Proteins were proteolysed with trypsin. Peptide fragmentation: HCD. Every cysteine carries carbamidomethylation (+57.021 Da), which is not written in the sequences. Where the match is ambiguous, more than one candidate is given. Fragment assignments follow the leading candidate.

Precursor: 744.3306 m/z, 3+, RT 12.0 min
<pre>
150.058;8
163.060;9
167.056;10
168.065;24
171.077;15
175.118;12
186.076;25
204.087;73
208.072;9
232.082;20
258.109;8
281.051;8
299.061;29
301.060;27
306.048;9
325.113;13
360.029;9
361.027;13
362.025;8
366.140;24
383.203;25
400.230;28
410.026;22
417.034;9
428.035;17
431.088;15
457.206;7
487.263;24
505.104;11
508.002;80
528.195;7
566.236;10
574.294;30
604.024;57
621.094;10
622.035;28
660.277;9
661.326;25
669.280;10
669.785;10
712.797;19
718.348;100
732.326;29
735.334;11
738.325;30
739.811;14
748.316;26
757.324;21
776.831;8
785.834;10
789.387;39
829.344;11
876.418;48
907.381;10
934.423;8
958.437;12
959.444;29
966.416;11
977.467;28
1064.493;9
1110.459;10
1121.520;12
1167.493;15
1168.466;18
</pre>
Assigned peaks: y1 at 175.118, y4 at 400.230, y5 at 487.263, y6 at 574.294, y7 at 661.326, y8 at 718.348, y9 at 789.387, y10 at 876.418, y11 at 977.467, y12 at 1064.493, y13 at 1121.520, b8 at 735.334, b11 at 966.416, b13 at 1110.459, b14 at 1167.493, b18++ at 757.324, b19++ at 785.834, b20++ at 829.344, y4-NH3 at 383.203, y11-H2O at 959.444, b5-NH3 at 457.206, b16-H2O++ at 669.280, b17-H2O++ at 712.797, b18-H2O++ at 748.316, b19-H2O++ at 776.831, b22-H2O++ at 907.381, precursor-H2O+++ at 738.325, b16-H2O++ iso1 at 669.785
Best match: KSSGNSSSSGSGSGSTSAGSSSPGAR, probability 99%
Chemical formula: C82H139N31O42
Matched intensity: 47%
Bond coverage: 13 of 25